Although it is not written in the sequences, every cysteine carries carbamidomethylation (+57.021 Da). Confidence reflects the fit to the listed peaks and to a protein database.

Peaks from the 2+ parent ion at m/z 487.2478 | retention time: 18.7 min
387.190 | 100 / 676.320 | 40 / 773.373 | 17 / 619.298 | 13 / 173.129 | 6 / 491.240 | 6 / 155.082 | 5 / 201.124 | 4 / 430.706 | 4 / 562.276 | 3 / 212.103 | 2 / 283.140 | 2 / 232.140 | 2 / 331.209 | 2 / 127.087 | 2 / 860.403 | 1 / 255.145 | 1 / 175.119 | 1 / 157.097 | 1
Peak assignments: int. PG-28 = 127.087, int. PG = 155.082, int. VG = 157.097, a2 = 173.129, y1 = 175.119, b2 = 201.124, int. PGG = 212.103, y2 = 232.140, int. PGGA = 283.140, y3 = 331.209, y8^2 = 387.190, y9^2 = 430.706, y4 = 491.240, y5 = 562.276, y6 = 619.298, y7 = 676.320, y8 = 773.373, y9 = 860.403
Plausible peptides: {"LSPGGACVGR": "near certain, 99%"}
Modified residues: only the fixed ones
Molecular formula: C39H68N14O13S
Backbone bonds with an ion: 9 of 9

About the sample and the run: Sample conditions: run type: standard. Acquired with HCD fragmentation. Origin: chemical peptide synthesis.